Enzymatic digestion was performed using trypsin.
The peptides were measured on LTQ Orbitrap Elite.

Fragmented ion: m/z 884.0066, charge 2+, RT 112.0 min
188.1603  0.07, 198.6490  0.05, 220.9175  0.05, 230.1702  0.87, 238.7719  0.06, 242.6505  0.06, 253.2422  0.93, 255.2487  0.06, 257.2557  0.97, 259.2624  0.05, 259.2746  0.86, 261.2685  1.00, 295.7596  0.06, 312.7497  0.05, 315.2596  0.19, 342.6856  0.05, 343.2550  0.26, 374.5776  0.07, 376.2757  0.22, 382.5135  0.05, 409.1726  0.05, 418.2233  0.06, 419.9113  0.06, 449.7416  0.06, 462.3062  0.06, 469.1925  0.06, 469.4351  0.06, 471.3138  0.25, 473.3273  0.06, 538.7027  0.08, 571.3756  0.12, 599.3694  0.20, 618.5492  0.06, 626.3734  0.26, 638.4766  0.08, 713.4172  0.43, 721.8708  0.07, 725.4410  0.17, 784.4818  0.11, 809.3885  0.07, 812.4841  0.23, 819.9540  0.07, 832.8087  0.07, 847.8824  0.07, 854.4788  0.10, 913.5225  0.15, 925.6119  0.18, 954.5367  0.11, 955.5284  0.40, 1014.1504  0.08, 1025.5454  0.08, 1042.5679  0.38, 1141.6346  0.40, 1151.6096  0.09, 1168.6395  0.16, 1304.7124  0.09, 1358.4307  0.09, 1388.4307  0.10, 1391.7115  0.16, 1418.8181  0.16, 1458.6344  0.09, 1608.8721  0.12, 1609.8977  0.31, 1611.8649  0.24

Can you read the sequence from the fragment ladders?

The 2+ precursor ion, m/z 884.0066, has neutral mass 1765.999 Da.

Start at 19.018 (water plus a proton) and follow the y series from the C-terminus:
y1 376.2757: +357.2579 = K(+229.16)
y3 626.3734: +250.0977 = perhaps S + Y (order unknown)
y4 725.4410: +99.0676 = V
y5 854.4788: +129.0378 = E
y6 955.5284: +101.0496 = T
y8 1168.6395: +213.1111 = perhaps G + R, or N + V (order unknown)
Mass difference, last y ion to MH+: 598.37 = a gap (residues unknown)

Start at 1.007 (a proton) and follow the b series from the N-terminus:
b1 343.2550: +342.2477 = L/I with the terminal +229.16
b2 471.3138: +128.0588 = Q
b3 599.3694: +128.0556 = Q
b4 713.4172: +114.0478 = N
b5 812.4841: +99.0669 = V
b6 913.5225: +101.0384 = T
b7 1042.5679: +129.0454 = E
b8 1141.6346: +99.0667 = V
b9 1304.7124: +163.0778 = Y
MH+ less water exceeds the last b ion by 444.28, corresponding to perhaps K(+229.16) + S (order unknown)

Given the precursor mass, the b ion at 1304.7124 and the y ion at 376.2757 break bonds that are 87.03 apart: S

Peptide: [TMT6plex]-LQQNVTEVYSK[TMT6plex] | calculated mass: 1765.998 Da. Note that the steps do not separate L from I.

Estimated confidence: 0.99
Fragment matches: 376.2757: y_1 | 626.3734: y_3 | 725.4410: y_4 | 854.4788: y_5 | 955.5284: y_6 | 1168.6395: y_8 | 343.2550: b_1 | 471.3138: b_2 | 599.3694: b_3 | 713.4172: b_4 | 812.4841: b_5 | 913.5225: b_6 | 1042.5679: b_7 | 1141.6346: b_8 | 1304.7124: b_9 | 1391.7115: b_10 | 1151.6096: y_8-NH3 | 1025.5454: b_7-NH3 | 315.2596: a_1 | 571.3756: a_3 | 784.4818: a_5 | 230.1702: whole tag